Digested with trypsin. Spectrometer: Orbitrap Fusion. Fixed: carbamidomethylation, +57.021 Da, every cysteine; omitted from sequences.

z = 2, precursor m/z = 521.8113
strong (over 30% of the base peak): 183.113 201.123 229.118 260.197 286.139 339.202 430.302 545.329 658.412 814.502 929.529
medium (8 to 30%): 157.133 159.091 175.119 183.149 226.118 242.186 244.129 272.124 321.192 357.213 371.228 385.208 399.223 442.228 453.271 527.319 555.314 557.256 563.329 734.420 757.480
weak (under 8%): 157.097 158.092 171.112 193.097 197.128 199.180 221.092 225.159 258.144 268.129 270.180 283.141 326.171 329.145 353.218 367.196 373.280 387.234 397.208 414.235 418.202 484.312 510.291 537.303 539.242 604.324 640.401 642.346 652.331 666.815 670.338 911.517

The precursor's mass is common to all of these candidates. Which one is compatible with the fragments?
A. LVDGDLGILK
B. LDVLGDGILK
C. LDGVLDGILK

C (LDGVLDGILK). The b and y ions that match come to 7 for A, 8 for B and 12 for C.

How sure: very strong
Fragment annotation: internal GV = 157.10; internal GI = 171.11; a2 = 201.12; b2 = 229.12; y2-H2O = 242.19; a3 = 258.14; y2 = 260.20; b3-H2O = 268.13; internal GVL = 270.18; internal DGV = 272.12; b3 = 286.14; a4 = 357.21; b4-H2O = 367.20; y3 = 373.28; b4 = 385.21; internal LDGI = 399.22; y4 = 430.30; y5-H2O = 527.32; y5 = 545.33; y6-H2O = 640.40; a7 = 642.35; b7-H2O = 652.33; y6 = 658.41; b7 = 670.34; y7 = 757.48; y8 = 814.50; y9-H2O = 911.52; y9 = 929.53